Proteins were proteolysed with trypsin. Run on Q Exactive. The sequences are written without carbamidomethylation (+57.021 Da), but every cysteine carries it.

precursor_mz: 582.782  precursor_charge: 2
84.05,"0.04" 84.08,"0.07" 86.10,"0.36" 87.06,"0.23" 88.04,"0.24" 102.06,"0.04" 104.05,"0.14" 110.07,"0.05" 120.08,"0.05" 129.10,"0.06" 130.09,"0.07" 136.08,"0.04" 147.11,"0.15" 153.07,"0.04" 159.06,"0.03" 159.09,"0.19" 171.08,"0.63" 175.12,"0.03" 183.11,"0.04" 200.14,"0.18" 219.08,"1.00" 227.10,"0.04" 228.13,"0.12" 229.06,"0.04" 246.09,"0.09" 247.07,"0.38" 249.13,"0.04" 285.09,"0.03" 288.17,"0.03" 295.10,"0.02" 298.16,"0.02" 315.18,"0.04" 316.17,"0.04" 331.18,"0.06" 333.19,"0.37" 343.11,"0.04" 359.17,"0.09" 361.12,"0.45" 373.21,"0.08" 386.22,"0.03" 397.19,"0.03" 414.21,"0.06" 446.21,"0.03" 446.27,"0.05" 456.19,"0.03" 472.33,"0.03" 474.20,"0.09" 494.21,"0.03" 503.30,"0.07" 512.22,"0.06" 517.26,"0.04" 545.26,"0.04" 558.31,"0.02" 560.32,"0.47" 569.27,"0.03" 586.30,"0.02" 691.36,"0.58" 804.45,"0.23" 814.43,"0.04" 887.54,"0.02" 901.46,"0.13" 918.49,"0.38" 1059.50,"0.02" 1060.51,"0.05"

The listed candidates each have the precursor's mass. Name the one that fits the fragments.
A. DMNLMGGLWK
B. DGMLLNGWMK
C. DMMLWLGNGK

A fits best.

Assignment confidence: 99%
Assigned peaks: 84.08 [K-NH3 immonium], 86.10 [L/I immonium], 87.06 [N immonium], 88.04 [a1], 104.05 [M immonium], 129.10 [y1-H2O], 130.09 [y1-NH3], 147.11 [y1], 159.09 [W immonium], 200.14 [int(NL-CO)], 219.08 [a2], 228.13 [int(NL)], 229.06 [b2-H2O], 246.09 [int(MN)], 247.07 [b2], 315.18 [y2-H2O], 316.17 [y2-NH3], 333.19 [y2], 343.11 [b3-H2O], 359.17 [int(MNL)], 361.12 [b3], 414.21 [int(GGLW)], 446.21 [a4], 446.27 [y3], 456.19 [b4-H2O], 474.20 [b4], 503.30 [y4], 560.32 [y5], 691.36 [y6], 804.45 [y7], 901.46 [y8-NH3], 918.49 [y8]